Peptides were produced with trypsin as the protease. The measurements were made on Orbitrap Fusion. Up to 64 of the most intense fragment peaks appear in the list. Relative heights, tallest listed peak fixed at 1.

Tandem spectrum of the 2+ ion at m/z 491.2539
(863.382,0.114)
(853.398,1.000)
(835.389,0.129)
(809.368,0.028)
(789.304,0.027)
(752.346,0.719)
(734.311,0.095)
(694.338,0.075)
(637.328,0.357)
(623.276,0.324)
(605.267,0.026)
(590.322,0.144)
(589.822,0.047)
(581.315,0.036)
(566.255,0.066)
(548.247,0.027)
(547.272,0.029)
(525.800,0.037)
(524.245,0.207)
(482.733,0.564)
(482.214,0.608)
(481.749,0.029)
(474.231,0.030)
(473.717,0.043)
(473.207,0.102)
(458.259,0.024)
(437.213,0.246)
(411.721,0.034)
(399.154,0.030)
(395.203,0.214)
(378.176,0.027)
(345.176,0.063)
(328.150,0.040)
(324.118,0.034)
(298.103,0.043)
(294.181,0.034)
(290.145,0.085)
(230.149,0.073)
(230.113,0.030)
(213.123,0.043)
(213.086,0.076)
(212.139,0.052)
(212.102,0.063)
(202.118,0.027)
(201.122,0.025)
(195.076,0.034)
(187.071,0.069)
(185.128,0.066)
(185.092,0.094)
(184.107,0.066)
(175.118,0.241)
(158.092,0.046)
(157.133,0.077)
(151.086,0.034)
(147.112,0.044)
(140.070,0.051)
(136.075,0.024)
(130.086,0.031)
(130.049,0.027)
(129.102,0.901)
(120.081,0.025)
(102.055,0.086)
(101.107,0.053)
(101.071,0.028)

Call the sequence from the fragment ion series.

The 2+ precursor at m/z 491.2539 corresponds to a neutral mass of 980.493 Da.

Start at 19.018 (water plus a proton) and follow the y series from the C-terminus:
y1 175.118: +156.100 = R
y3 395.203: +220.085 = maybe G + Y; order not shown
y4 524.245: +129.042 = E
y5 637.328: +113.083 = L/I
y7 853.398: +216.070 = maybe D + T, or E + S; order not shown
Gap between the last y ion and the whole peptide (MH+): 128.10 = K

We read the b series from the N-terminus, starting from a proton (1.007):
b2 230.149: +229.142 = maybe K + T; order not shown
b3 345.176: +115.027 = D
b4 458.259: +113.083 = L/I

Between the cleavages of b 230.149 and y 853.398, by the precursor mass: 101.04 = T

Putting the steps together: KTDLE[gap 220.085]R. This is not a full sequence. Each L may be isoleucine.

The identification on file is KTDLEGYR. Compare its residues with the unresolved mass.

Gap 220.085 -> GY (220.085)
The peptide's calculated mass is 980.493 Da.

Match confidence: 0.99
Annotated peaks:
- 101.107: a1
- 102.055: immonium E
- 136.075: immonium Y
- 158.092: y1-NH3
- 175.118: y1
- 187.071: int(EG)
- 212.139: b2-H2O
- 213.123: b2-NH3
- 230.149: b2
- 328.150: b3-NH3
- 345.176: b3
- 378.176: y3-NH3
- 395.203: y3
- 458.259: b4
- 524.245: y4
- 637.328: y5
- 835.389: y7-H2O
- 853.398: y7